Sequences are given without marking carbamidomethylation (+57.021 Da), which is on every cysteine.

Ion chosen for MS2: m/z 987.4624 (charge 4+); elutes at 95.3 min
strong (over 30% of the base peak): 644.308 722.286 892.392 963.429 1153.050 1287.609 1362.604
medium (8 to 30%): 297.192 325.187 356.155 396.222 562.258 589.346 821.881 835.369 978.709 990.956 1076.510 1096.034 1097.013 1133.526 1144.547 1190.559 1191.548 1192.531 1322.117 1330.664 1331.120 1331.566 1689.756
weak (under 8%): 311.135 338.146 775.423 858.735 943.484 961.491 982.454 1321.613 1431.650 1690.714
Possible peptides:
1. GLAPLHWADDDGNPTEKYPLNPNGSPGGIAGICSQDGR, 99%
Monoisotopic mass: 3945.8340 Da
Precursor error: -3.4 ppm
Share of listed intensity explained: 84%
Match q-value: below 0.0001
Precursor neutral mass: 3945.820 Da
Ions assigned:
325.19 → internal PLN
356.16 → internal PNGS
396.22 → internal PGGIA
562.26 → y5+
589.35 → b6+
644.31 → y13++
722.29 → y6+
775.42 → b7+
821.88 → y17++
835.37 → y7+
892.39 → y8+
943.48 → b9-H2O+
961.49 → b9+
963.43 → y9+
982.45 → b18-NH3++
990.96 → b18++
1076.51 → b10+
1096.03 → b20++
1133.53 → y11+
1144.55 → b21-NH3++
1153.05 → b21++
1190.56 → y12+
1191.55 → b11+
1287.61 → y13+
1321.61 → b25-H2O++
1322.12 → b25-NH3++
1362.60 → b13+
1431.65 → y15+
1689.76 → b16+

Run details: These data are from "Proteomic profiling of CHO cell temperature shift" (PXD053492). Species sampled: Cricetulus griseus. Experimental condition: strain: CHO-K1 (monoclonal antibody producing); material: cells; medium: SFM-II; treatment: 37 °C (no shift). The enzyme used for digestion was trypsin. Fragmentation was carried out by HCD, with Orbitrap Eclipse as the instrument.